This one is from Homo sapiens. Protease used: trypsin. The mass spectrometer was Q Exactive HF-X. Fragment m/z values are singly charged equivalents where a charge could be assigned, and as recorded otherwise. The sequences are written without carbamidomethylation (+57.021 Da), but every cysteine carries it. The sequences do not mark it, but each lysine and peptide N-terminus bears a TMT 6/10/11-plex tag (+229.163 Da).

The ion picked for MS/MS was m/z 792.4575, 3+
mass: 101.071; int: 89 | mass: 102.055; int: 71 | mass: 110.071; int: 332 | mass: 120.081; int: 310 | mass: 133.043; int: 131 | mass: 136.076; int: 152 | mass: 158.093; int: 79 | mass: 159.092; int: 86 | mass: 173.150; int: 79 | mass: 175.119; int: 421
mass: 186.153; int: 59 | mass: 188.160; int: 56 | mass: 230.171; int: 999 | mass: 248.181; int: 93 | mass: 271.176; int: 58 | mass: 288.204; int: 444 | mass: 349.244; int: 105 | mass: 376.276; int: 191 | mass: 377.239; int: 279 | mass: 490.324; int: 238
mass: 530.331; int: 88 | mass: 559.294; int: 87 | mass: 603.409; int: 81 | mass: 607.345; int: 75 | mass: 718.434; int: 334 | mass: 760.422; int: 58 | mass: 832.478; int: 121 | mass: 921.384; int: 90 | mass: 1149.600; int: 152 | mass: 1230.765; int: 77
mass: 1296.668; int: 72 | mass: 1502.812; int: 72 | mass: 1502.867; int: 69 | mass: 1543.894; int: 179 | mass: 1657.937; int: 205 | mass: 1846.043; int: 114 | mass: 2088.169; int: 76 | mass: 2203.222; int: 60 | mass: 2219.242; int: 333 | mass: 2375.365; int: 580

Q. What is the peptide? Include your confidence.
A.
  FLIDNPSEKITEIELR	0.99

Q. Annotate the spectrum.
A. 102.055: imm. E, 120.081: imm. F, 158.093: y1-NH3, 175.119: y1, 230.171: cleaved tag, 271.176: y2-NH3, 288.204: y2, 349.244: a1, 377.239: b1, 490.324: b2, 530.331: y4, 603.409: b3, 718.434: b4, 760.422: y6, 832.478: b5, 1230.765: y8, 1502.867: b9, 1543.894: y11, 1657.937: y12, 1846.043: b12, 2088.169: b14, 2375.365: p

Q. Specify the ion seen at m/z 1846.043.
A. You are looking at b12 at m/z 1846.043, which corresponds to the first 12 residues (FLIDNPSEKITE), charge 1+.

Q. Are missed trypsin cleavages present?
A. 1 (after K9).